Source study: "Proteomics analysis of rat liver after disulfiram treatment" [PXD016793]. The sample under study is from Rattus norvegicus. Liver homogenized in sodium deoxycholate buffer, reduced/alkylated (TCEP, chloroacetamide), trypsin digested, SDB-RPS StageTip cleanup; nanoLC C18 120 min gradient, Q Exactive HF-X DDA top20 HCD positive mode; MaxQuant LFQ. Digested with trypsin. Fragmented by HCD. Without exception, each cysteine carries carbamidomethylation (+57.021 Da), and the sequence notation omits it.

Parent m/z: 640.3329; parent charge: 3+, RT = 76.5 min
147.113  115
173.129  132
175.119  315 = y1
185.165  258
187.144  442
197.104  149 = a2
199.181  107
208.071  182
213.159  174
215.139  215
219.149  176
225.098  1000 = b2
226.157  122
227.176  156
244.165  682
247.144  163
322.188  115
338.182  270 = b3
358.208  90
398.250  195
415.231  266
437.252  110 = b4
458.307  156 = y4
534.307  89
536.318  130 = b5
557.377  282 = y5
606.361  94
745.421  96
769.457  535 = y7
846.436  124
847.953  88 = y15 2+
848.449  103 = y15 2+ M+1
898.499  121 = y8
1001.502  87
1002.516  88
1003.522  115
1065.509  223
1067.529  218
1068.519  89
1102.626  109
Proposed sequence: SHLVVHSNM(+15.99)EPDVGLLR
Chance of being right: 99%
Modifications: oxidation on M9
Elemental formula: C82H135N25O26S
Monoisotopic mass: 1917.9731 Da
Precursor error: +2.0 ppm
Explained intensity: 40%
Backbone bonds with an ion: 9 of 16
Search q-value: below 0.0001
Protein: 60 kDa lysophospholipase (Aspg, O88202)
Protein positions: 226-242
Measured neutral mass: 1917.977 Da